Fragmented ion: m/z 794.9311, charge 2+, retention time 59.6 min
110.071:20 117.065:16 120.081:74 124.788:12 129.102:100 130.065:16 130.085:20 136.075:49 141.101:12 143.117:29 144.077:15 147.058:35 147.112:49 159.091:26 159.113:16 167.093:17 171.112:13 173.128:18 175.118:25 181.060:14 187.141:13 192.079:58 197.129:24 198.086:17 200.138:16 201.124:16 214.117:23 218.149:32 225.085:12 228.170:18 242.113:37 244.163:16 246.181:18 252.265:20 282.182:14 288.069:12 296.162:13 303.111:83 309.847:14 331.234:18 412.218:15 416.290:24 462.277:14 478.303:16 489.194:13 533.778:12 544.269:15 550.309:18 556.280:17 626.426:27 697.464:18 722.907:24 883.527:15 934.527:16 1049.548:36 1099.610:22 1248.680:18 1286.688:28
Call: (+57.02)-SPVAKDVDLEFLAK (prob. 85%) / anything else (prob. 15%)
PTMs: carbamidomethylation on the N-terminus
Molecular formula: C72H117N17O23
Calculated mass: 1587.8508 Da
Mass error: -2.0 ppm
Bonds covered: 10 of 13
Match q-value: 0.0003
Protein: Transitional endoplasmic reticulum ATPase (Vcp, Q01853)
Position in protein: 664-677
Organism: Mus musculus
Measured neutral mass: 1587.848 Da
Residues the ladder does not order: V7-E10
Fragment matches: 147.112 = y1, 218.149 = y2, 331.234 = y3, 478.303 = y4, 934.527 = y8, 1049.548 = y9, 1248.680 = y11, 722.907 = y13 2+, 242.113 = b2, 412.218 = b4, 556.280 = b10 2+, 129.102 = y1-H2O, 130.085 = y1-NH3, 200.138 = y2-H2O, 201.124 = y2-NH3, 117.065 = a1, 214.117 = a2, 120.081 = imm F

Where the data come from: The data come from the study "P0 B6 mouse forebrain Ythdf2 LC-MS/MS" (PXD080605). This sample is of Mus musculus origin. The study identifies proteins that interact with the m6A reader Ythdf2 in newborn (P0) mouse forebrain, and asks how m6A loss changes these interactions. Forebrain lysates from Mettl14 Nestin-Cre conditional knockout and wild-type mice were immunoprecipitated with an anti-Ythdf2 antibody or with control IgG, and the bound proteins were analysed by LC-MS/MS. The sample: strain: C57BL/6; material: forebrain; time: postnatal day 0; genotype: wild type; treatment: Ythdf2 antibody pull-down; extract: co-immunoprecipitation, in-gel digest. Cleavage enzyme: trypsin. Mass spectrometer Q Exactive Plus, fragmentation HCD.